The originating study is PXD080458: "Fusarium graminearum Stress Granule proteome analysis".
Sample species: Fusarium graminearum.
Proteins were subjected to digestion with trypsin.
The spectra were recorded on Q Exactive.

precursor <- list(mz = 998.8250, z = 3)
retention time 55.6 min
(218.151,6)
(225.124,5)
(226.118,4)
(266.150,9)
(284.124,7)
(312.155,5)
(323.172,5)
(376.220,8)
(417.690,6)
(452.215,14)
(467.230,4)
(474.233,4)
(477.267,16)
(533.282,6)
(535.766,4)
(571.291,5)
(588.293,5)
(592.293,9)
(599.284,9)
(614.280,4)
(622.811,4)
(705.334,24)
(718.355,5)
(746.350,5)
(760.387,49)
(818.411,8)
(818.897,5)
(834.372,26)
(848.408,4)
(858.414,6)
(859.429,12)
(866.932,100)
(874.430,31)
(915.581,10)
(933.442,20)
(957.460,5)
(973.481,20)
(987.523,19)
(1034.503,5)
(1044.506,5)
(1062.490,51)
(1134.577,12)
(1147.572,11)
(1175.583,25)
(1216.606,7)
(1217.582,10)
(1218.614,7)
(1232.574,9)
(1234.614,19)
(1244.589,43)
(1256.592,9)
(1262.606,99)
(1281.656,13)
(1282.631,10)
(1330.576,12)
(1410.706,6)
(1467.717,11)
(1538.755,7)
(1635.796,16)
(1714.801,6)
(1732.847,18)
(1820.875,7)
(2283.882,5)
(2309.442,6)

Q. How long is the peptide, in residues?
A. The peptide is 28 residues long.

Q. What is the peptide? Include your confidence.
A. RYNVGDEVELSPPAGEFFLNPADTSAAK
How sure: firm, 99%

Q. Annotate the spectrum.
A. 218.15: y2; 226.12: PAG internal; 266.15: PPA internal; 284.12: PAD internal; 323.17: PPAG internal; 376.22: y4; 417.69: b7^2+; 452.22: PPAGE internal; 467.23: b8^2+; 477.27: y5; 533.28: b4; 588.29: b10^2+; 592.29: y6; 599.28: PPAGEF internal; 622.81: b11-H2O^2+; 705.33: b6; 760.39: y8; 818.41: y16^2+; 834.37: b7; 848.41: b16-H2O^2+; 858.41: y17-NH3^2+; 866.93: y17^2+; 874.43: y9; 933.44: b8; 987.52: y10; 1062.49: b9; 1134.58: y11; 1147.57: a10; 1175.58: b10; 1234.61: a11; 1244.59: b11-H2O; 1262.61: b11; 1281.66: y12; 1410.71: y13; 1467.72: y14; 1538.76: y15; 1635.80: y16; 1732.85: y17

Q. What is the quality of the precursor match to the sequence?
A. The m/z should be 998.8208 in theory, so the error is +4.2 ppm.

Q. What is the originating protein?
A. nitric oxide dioxygenase (FUG_LOCUS72955, A0A2H3GE14, Gibberella zeae), residues 251 to 278.

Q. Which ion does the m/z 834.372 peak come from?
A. m/z 834.372 is labelled b7, which refers to the first 7 residues (RYNVGDE), charge 1+.